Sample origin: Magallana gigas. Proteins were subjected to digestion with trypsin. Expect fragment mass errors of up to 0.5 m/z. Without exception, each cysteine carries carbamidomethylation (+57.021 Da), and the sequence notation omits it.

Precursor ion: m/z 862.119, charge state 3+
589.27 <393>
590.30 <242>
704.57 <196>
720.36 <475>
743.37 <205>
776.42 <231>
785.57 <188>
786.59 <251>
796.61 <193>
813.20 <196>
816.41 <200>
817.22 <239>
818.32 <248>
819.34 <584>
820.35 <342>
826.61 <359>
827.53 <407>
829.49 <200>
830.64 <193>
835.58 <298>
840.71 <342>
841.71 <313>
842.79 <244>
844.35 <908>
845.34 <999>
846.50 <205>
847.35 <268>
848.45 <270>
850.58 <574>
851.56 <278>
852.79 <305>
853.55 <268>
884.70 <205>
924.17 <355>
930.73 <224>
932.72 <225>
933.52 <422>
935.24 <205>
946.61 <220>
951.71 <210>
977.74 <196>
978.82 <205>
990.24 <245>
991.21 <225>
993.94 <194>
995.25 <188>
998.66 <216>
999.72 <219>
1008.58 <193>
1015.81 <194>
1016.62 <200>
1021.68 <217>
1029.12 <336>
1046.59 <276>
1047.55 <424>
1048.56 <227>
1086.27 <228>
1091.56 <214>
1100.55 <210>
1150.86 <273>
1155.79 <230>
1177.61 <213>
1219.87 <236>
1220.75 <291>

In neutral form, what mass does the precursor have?
2583.335 Da, i.e. (m/z − 1.00728) × 3.

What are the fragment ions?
[(589.27, "y6"), (720.36, "y7"), (819.34, "y8"), (826.61, "y15++"), (924.17, "b16-H2O++"), (933.52, "b8"), (998.66, "b17++"), (1047.55, "y10"), (1048.56, "y10 iso1"), (1091.56, "b19++"), (1155.79, "b20++"), (1219.87, "b22++")]

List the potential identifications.
NKDTFTILSQYILDIVMNAEGAK
Assignment confidence: near certain

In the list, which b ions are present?
b8, b17, b19, b20 and b22.

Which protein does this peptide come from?
Ras-related protein Rab-12 (CGI_10027206, K1QYQ0), residues 112 to 134; the same sequence is also encoded elsewhere (other genes: 1).

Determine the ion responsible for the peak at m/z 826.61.
Peak at m/z 826.61, assigned y15++: the last 15 residues (SQYILDIVMNAEGAK), charge 2+.